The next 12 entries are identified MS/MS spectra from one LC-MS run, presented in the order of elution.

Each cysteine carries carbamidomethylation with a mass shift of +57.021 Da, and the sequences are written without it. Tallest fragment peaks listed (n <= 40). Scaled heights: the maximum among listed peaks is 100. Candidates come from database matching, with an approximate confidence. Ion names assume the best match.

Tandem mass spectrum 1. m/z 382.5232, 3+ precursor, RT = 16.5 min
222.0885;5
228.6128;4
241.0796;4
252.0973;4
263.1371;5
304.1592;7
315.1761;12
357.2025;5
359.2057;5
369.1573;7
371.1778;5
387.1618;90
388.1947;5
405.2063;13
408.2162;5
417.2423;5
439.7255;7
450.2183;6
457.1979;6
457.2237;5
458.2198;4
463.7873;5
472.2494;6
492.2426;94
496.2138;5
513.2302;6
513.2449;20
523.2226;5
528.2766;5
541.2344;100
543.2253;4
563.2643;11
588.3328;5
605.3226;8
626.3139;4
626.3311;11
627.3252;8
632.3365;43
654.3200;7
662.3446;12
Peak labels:
* 304.1592 = y2 +ER
* 405.2063 = y3 +T
* 492.2426 = y4 +S
* 605.3226 = y5 +L
* 662.3446 = y6 +G
* 387.1618 = b3 +RDD
* 541.2344 = b5 +PG
* 654.3200 = b6 +L
* 371.1778 = b7(2+) +S
* 369.1573 = b3-H2O
* 523.2226 = b5-H2O
What it could be:
#1 RDDPGLSTER	0.99
Cleavages seen: 6 of 9; Taxon: Candidatus Lokiarchaeum

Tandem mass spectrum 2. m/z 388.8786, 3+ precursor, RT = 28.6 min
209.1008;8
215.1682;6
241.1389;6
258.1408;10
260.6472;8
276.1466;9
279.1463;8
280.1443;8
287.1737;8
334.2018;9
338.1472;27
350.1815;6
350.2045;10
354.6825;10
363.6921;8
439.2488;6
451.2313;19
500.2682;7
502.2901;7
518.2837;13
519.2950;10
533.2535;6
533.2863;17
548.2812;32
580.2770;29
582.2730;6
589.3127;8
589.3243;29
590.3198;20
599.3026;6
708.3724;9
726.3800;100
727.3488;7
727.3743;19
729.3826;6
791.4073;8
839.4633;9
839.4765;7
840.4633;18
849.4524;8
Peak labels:
* 518.2837 = y4
* 589.3243 = y5 +A
* 726.3800 = y6 +H
* 363.6921 = y6(2+)
* 839.4633 = y7 +I
* 439.2488 = b4
* 258.1408 = y2-H2O
* 500.2682 = y4-H2O
* 708.3724 = y6-H2O
* 354.6825 = y6-H2O(2+)
* 338.1472 = int. HAE
* 451.2313 = int. IHAE
* 548.2812 = int. PIHAE
What it could be:
#1 EVPIHAELEK	0.90
Cleavages seen: 4 of 9; Taxon: Candidatus Lokiarchaeum

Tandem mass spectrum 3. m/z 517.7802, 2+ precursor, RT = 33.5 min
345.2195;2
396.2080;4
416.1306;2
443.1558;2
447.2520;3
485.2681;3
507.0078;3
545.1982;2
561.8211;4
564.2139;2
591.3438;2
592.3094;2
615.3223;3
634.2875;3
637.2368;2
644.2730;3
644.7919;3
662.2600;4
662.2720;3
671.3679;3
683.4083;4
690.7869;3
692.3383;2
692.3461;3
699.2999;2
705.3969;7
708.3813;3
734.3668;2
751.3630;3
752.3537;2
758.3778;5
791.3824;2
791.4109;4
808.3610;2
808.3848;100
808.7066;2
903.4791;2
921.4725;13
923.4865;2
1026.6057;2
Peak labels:
* 751.3630 = y7
* 808.3848 = y8 +G
* 921.4725 = y9 +I
What it could be:
#1 IIGGEDGFVK	0.90
Cleavages seen: 3 of 9; Taxon: Candidatus Lokiarchaeum

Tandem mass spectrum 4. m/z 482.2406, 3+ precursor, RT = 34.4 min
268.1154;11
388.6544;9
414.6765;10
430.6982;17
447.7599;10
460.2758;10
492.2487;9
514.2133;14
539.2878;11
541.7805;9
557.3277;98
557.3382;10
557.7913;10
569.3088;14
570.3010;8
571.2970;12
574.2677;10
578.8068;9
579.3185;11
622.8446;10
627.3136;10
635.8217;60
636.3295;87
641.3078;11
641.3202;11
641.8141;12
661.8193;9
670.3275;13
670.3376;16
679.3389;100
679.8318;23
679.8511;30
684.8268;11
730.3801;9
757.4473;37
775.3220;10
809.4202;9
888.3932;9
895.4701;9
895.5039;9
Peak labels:
* 460.2758 = y4
* 557.3277 = y5 +P
* 757.4473 = y7 +SL
* 447.7599 = y8(2+) +H
* 635.8217 = y11(2+) +DNF
* 679.3389 = y12(2+) +S
* 888.3932 = b8
* 569.3088 = y10-H2O(2+)
* 627.3136 = y11-NH3(2+)
* 670.3376 = y12-H2O(2+)
* 636.3295 = y11(2+)+i
What it could be:
#1 SSDNFHSLPLEAK	0.99
Cleavages seen: 6 of 12; Taxon: Candidatus Lokiarchaeum

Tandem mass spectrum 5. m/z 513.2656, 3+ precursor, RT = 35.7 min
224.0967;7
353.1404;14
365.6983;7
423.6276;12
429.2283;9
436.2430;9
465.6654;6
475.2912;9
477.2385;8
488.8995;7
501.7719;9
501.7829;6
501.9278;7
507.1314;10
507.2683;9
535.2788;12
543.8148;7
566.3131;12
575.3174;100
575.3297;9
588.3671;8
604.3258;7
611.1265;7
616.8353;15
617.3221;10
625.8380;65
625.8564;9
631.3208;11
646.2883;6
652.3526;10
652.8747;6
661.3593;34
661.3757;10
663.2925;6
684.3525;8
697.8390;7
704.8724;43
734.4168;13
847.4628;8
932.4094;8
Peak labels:
* 475.2912 = y4
* 588.3671 = y5 +I
* 501.7829 = y8(2+) +REE
* 575.3174 = y9(2+) +F
* 625.8380 = y10(2+) +T
* 661.3593 = y11(2+) +A
* 704.8724 = y12(2+) +S
* 566.3131 = y9-H2O(2+)
* 616.8353 = y10-H2O(2+)
* 617.3221 = y10-NH3(2+)
* 652.3526 = y11-H2O(2+)
* 932.4094 = b8-H2O
* 507.2683 = parent-H2O(3+)
What it could be:
#1 ESATFREEISQIK	0.99
Cleavages seen: 7 of 12; Taxon: Candidatus Lokiarchaeum

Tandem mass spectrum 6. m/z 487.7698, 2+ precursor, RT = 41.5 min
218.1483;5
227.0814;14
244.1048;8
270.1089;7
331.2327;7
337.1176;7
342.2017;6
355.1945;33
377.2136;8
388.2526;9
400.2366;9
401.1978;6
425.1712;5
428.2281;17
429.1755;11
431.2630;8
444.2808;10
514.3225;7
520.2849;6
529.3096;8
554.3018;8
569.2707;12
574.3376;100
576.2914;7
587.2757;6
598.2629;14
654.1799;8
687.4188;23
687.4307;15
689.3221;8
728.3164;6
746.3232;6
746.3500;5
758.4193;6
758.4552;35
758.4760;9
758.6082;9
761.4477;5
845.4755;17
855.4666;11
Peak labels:
* 218.1483 = y2 +AK
* 331.2327 = y3 +L
* 388.2526 = y4 +G
* 574.3376 = y5 +W
* 687.4188 = y6 +I
* 758.4552 = y7 +A
* 845.4755 = y8 +S
* 401.1978 = b4
* 587.2757 = b5 +W
* 270.1089 = b3-H2O
* 569.2707 = b5-H2O
* 244.1048 = int. WG
* 428.2281 = int. AIWG
What it could be:
#1 ESAIWGLAK	0.99
Cleavages seen: 7 of 8; Taxon: Candidatus Lokiarchaeum

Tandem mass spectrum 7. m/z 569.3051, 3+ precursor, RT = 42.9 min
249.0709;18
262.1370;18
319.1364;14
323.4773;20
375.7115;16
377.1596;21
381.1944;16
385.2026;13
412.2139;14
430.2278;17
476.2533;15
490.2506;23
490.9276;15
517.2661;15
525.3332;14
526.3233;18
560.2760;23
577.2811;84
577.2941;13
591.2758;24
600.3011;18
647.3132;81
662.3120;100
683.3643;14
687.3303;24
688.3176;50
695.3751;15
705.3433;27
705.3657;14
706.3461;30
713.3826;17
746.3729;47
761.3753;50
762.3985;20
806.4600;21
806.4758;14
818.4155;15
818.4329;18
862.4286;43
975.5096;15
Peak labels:
* 476.2533 = y5
* 591.2758 = y6 +D
* 662.3120 = y7 +A
* 761.3753 = y8 +V
* 381.1944 = y8(2+)
* 862.4286 = y9 +T
* 975.5096 = y10 +L
* 430.2278 = b4
* 517.2661 = b5 +S
* 412.2139 = b4-H2O
* 600.3011 = b6-H2O
* 713.3826 = b7-H2O
What it could be:
#1 SLQTSTILTVADNSGAK	0.99
Cleavages seen: 8 of 16; Taxon: Candidatus Lokiarchaeum

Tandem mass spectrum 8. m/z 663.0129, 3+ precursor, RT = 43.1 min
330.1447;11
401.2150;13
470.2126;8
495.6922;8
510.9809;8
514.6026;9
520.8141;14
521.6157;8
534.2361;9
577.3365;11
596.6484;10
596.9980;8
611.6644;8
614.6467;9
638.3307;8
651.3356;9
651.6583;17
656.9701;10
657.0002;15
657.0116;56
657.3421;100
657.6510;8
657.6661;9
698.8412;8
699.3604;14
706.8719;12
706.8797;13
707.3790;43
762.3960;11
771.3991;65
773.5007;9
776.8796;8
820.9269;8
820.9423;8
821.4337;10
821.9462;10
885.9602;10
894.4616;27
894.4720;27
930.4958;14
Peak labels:
* 773.5007 = y6
* 577.3365 = y9(2+) +NHE
* 706.8797 = y11(2+) +QM
* 771.3991 = y12(2+) +E
* 820.9269 = y13(2+) +V
* 894.4616 = y14(2+) +F
* 596.6484 = y14(3+)
* 762.3960 = y12-H2O(2+)
* 885.9602 = y14-NH3(2+)
* 330.1447 = b3-NH3
* 534.2361 = b9-H2O(2+)
* 657.0116 = parent-H2O(3+)
* 657.3421 = parent-NH3(3+)
* 821.4337 = y13(2+)+i
What it could be:
#1 QAFVEQMNHEFIRPLK	0.90
Cleavages seen: 6 of 15; Taxon: Candidatus Lokiarchaeum

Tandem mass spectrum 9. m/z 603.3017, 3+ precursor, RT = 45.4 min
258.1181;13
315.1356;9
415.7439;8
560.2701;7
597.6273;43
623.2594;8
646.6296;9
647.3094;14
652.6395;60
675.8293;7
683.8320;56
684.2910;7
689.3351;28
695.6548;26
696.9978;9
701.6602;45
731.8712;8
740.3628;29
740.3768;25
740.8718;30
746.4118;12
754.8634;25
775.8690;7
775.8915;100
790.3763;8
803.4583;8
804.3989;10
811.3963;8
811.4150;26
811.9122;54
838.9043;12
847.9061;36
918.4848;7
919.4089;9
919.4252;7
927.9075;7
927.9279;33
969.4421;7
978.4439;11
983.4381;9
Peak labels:
* 415.7439 = y7(2+)
* 683.8320 = y11(2+)
* 740.3768 = y12(2+) +I
* 775.8915 = y13(2+) +A
* 811.4150 = y14(2+) +A
* 597.6273 = parent-NH3(3+)
* 740.8718 = y12(2+)+i
What it could be:
#1 WAAIYEEDVRAELDK	0.90
Cleavages seen: 5 of 14; Taxon: Candidatus Lokiarchaeum

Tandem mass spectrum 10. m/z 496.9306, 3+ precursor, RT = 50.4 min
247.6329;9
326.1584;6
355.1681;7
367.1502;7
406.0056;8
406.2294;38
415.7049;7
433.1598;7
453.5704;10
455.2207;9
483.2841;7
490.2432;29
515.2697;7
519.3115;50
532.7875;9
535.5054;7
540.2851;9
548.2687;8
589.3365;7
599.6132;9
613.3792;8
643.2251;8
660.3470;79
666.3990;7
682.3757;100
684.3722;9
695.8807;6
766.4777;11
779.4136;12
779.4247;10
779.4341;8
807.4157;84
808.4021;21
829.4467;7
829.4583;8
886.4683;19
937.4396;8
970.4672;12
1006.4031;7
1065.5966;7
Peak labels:
* 406.2294 = y4
* 519.3115 = y5 +L
* 682.3757 = y6 +Y
* 829.4467 = y7 +F
* 886.4683 = y8 +G
* 490.2432 = b4
* 660.3470 = b6 +LG
* 807.4157 = b7 +F
* 779.4247 = a7
What it could be:
#1 ERGFLGFYLTSAK	0.99
Cleavages seen: 6 of 12; Taxon: Candidatus Lokiarchaeum

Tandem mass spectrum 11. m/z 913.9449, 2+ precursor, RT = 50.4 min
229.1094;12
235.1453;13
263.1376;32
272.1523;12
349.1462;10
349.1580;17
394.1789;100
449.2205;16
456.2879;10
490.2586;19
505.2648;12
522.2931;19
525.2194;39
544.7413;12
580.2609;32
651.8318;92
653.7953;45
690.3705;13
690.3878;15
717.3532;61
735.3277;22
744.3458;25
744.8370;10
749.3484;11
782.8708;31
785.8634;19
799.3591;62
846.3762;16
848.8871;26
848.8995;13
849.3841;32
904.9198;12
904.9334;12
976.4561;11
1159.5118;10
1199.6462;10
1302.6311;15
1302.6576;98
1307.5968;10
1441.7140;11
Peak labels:
* 490.2586 = y4
* 690.3705 = y6 +TV
* 1302.6576 = y12
* 651.8318 = y12(2+)
* 717.3532 = y13(2+) +M
* 782.8708 = y14(2+) +M
* 263.1376 = b2 +VY
* 394.1789 = b3 +M
* 525.2194 = b4 +M
* 235.1453 = a2
* 904.9334 = parent-H2O(2+)
What it could be:
#1 VYMMPDGETITVSVER	0.90
Cleavages seen: 5 of 15; Taxon: Candidatus Lokiarchaeum

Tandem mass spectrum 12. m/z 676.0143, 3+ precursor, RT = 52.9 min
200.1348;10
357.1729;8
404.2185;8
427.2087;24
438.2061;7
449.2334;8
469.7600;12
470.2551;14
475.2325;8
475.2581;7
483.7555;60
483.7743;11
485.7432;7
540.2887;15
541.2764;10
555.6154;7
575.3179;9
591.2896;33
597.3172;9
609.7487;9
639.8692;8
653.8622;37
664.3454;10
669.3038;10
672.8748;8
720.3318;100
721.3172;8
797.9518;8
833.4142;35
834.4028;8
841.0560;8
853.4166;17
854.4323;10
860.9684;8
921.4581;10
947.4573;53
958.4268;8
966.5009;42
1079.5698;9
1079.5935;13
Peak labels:
* 591.2896 = y5
* 720.3318 = y6 +E
* 833.4142 = y7 +I
* 947.4573 = y8 +N
* 921.4581 = y16(2+)
* 853.4166 = b8
* 427.2087 = b8(2+)
* 966.5009 = b9 +L
* 483.7555 = b9(2+)
* 1079.5935 = b10 +L
* 597.3172 = b11(2+) +N
* 653.8622 = b12(2+) +I
What it could be:
#1 ALGRDPQDLLNIEGPFDR	0.90
Cleavages seen: 7 of 17; Taxon: Candidatus Lokiarchaeum

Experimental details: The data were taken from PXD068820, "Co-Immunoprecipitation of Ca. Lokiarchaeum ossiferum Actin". The sample under study is from Candidatus Lokiarchaeum ossiferum. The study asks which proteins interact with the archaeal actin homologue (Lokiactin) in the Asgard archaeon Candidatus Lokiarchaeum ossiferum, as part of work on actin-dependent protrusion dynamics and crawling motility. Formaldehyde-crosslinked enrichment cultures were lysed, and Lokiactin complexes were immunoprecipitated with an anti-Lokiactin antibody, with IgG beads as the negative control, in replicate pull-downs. Sample details: material: formaldehyde-crosslinked cell lysate; treatment: anti-Lokiactin antibody pull-down; extract: immunoprecipitation, on-bead digest. Digestion was done with trypsin. Instrument | timsTOF HT.